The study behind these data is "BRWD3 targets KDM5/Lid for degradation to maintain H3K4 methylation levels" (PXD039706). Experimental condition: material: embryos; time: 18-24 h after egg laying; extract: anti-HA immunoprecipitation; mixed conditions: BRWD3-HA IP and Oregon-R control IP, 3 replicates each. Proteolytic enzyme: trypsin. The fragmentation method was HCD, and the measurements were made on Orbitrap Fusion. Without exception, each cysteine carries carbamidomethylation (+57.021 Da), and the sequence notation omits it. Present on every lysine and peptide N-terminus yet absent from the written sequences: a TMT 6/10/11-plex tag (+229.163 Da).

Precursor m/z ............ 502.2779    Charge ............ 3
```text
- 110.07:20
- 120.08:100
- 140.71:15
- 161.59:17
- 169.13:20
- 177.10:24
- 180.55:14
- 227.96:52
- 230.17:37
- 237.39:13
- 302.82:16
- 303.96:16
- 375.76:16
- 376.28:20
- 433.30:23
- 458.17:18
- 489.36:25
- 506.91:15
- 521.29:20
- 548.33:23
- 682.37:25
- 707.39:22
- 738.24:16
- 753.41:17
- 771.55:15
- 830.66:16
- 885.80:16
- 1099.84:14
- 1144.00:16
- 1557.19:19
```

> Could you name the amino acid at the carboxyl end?
Residue: lysine (K).

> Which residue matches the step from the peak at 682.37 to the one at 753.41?
The distance between the peaks is 71.04, which fits the residue mass of alanine (A), 71.04.

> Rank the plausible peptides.
FFASAGFDGK, very strong, 99%

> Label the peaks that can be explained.
376.28 = y1 | 433.30 = y2 | 548.33 = y3 | 682.37 = b4 | 753.41 = b5 | 120.08 = immonium F | 230.17 = cleaved tag

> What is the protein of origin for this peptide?
Actin-interacting protein 1 (flr, Q9VU68), residues 209 to 218 (not unique: other genes encoding it, 1).

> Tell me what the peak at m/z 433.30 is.
Peak at m/z 433.30, assigned y2: the last 2 residues (GK), charge 1+.

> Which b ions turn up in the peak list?
b4 and b5.